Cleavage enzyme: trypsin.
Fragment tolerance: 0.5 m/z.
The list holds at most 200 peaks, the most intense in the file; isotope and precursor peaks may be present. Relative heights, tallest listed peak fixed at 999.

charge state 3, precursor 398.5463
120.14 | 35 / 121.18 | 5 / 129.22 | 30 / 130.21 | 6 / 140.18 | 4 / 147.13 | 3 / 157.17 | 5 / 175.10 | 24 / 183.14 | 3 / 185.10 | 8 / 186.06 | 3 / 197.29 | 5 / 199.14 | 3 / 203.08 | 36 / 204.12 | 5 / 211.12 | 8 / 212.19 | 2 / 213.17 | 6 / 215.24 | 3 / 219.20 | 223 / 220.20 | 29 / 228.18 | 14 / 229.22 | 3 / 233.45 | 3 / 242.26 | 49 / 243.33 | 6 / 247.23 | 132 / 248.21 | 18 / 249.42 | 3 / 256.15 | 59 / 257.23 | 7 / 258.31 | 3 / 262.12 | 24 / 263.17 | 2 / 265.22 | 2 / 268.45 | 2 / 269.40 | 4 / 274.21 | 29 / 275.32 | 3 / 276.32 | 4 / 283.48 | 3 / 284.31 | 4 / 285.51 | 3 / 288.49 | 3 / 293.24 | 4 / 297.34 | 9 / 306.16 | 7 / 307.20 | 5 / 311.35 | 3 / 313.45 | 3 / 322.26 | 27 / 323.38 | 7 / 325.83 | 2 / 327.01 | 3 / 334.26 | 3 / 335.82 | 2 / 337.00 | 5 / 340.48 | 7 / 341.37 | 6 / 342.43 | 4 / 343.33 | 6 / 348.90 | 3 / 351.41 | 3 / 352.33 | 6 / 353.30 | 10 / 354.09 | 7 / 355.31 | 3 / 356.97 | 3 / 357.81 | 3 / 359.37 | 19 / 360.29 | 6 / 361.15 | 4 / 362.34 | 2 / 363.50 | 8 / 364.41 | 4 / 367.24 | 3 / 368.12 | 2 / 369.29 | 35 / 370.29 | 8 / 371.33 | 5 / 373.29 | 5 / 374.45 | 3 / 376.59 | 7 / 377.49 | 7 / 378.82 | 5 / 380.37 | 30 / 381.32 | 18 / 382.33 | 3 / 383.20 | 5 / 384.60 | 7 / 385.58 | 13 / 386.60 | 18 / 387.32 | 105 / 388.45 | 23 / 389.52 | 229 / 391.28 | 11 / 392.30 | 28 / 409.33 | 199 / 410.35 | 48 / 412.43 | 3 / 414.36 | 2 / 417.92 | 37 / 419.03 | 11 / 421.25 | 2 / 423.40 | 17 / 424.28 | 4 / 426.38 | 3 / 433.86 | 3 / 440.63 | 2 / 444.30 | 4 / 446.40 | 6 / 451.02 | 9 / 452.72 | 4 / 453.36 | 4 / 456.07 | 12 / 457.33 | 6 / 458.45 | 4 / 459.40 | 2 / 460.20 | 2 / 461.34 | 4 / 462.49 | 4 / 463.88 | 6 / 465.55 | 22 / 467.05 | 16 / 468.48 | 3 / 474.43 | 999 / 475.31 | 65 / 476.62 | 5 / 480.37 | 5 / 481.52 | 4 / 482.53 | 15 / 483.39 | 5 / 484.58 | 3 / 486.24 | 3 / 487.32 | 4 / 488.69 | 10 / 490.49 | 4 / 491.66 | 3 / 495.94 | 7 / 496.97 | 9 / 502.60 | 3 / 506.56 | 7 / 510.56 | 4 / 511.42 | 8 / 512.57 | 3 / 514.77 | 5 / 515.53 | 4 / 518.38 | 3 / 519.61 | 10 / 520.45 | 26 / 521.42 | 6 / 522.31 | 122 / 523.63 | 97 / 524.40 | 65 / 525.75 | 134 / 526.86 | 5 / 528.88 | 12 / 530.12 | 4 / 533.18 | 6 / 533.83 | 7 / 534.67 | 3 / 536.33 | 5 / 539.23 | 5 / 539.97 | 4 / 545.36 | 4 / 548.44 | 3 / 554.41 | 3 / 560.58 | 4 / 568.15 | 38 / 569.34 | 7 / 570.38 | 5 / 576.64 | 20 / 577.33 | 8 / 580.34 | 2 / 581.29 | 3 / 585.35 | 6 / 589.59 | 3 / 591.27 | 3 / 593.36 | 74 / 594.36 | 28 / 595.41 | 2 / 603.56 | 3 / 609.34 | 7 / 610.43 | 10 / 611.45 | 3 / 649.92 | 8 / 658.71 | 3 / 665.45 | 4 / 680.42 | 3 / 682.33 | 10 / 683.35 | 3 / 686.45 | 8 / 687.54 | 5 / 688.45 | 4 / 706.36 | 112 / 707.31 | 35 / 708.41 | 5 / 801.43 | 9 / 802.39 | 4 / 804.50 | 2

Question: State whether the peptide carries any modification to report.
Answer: None to report.

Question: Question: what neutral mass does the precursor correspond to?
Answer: The expression (m/z − 1.00728) × 3 evaluates to 1192.617 Da.

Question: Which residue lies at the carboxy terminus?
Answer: The residue is lysine (K).

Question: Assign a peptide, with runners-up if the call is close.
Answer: FVLKPSMEDK (confidence 0.99)

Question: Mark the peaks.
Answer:
129.22	y1-H2O
219.20	a2
247.23	b2
262.12	y2
417.92	y7²⁺
474.43	y8²⁺
522.31	y4
706.36	y6
707.31	y6 13C

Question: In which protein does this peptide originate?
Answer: AAA+ ATPase domain-containing protein (A0A8W8KGB7), residues 488 to 497 (other genes whose proteins hold it: 2).

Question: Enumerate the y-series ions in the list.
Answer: y2, y4, y6, y7 and y8.

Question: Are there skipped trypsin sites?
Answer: No missed cleavages.

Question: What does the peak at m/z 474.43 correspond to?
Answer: The ion at m/z 474.43 is y8²⁺, corresponding to the last 8 residues (LKPSMEDK), charge 2+.